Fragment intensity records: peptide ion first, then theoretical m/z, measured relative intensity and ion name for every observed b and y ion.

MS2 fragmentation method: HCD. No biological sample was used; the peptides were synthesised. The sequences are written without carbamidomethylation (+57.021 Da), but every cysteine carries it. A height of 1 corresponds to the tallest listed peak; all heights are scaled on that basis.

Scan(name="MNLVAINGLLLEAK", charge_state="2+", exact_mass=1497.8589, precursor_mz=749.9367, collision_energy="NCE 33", peaks=[(147.113,0.03,"y1"),(218.150,0.08,"y2"),(246.091,1.00,"b2"),(347.193,0.07,"y3"),(359.175,0.65,"b3"),(458.243,0.06,"b4"),(460.277,0.13,"y4"),(529.280,0.05,"b5"),(573.361,0.09,"y5"),(642.364,0.01,"b6"),(686.445,0.02,"y6"),(743.466,0.10,"y7"),(857.509,0.20,"y8"),(970.593,0.17,"y9"),(1041.630,0.41,"y10"),(1140.699,0.16,"y11"),(1253.783,0.05,"y12")])

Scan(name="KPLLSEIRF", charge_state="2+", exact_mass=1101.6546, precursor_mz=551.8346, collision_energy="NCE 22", peaks=[(166.086,0.07,"y1"),(226.155,0.21,"b2"),(339.239,0.10,"b3"),(435.271,0.30,"y3"),(452.323,0.14,"b4"),(469.295,0.13,"b8++"),(487.787,1.00,"y8++"),(539.355,0.03,"b5"),(651.346,0.23,"y5"),(668.398,0.24,"b6"),(764.430,0.18,"y6"),(877.514,0.24,"y7"),(974.567,0.57,"y8")])

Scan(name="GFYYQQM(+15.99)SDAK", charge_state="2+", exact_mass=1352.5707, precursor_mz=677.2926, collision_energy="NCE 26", peaks=[(147.113,0.10,"y1"),(205.097,0.31,"b2"),(218.150,0.22,"y2"),(333.177,0.08,"y3"),(368.160,0.83,"b3"),(412.184,0.11,"y7++"),(420.209,0.20,"y4"),(493.716,0.30,"y8++"),(531.224,0.10,"b4"),(567.244,0.35,"y5"),(575.248,0.77,"y9++"),(648.782,0.04,"y10++"),(659.282,0.06,"b5"),(695.303,0.56,"y6"),(787.341,0.03,"b6"),(823.361,0.86,"y7"),(934.376,0.02,"b7"),(986.425,1.00,"y8"),(1136.435,0.02,"b9"),(1149.488,0.36,"y9"),(1207.472,0.02,"b10")])

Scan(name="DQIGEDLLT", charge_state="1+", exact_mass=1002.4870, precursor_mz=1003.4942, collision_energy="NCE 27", peaks=[(233.150,0.02,"y2"),(244.093,0.64,"b2"),(346.234,0.02,"y3"),(357.177,0.40,"b3"),(414.198,0.16,"b4"),(461.261,0.02,"y4"),(543.241,0.29,"b5"),(647.325,0.05,"y6"),(658.268,0.62,"b6"),(760.409,0.19,"y7"),(771.352,1.00,"b7"),(884.436,0.43,"b8")])

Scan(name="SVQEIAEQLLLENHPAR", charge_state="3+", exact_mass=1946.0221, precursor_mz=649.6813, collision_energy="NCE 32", peaks=[(175.119,0.18,"y1"),(187.108,0.67,"b2"),(240.638,0.03,"y4++"),(246.156,0.05,"y2"),(297.659,0.05,"y5++"),(315.166,0.41,"b3"),(343.209,1.00,"y3"),(362.180,0.07,"y6++"),(418.722,0.20,"y7++"),(444.209,0.38,"b4"),(475.264,0.18,"y8++"),(480.268,0.29,"y4"),(531.806,0.18,"y9++"),(557.293,0.04,"b5"),(594.311,0.41,"y5"),(595.836,0.21,"y10++"),(628.330,0.03,"b6"),(660.357,0.23,"y11++"),(695.875,0.59,"y12++"),(723.353,0.62,"y6"),(752.418,0.28,"y13++"),(816.939,0.20,"y14++"),(836.437,0.75,"y7"),(880.968,0.14,"y15++"),(949.521,0.56,"y8"),(1062.605,0.27,"y9"),(1190.664,0.14,"y10"),(1319.707,0.09,"y11"),(1390.744,0.11,"y12"),(1503.828,0.02,"y13")])

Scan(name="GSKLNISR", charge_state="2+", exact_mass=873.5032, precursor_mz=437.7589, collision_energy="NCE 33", peaks=[(145.061,0.03,"b2"),(175.119,0.20,"y1"),(262.151,0.10,"y2"),(273.156,0.04,"b3"),(365.732,0.19,"y6++"),(375.235,0.12,"y3"),(386.240,0.09,"b4"),(409.248,0.07,"y7++"),(489.278,0.74,"y4"),(602.362,1.00,"y5"),(730.457,0.13,"y6")])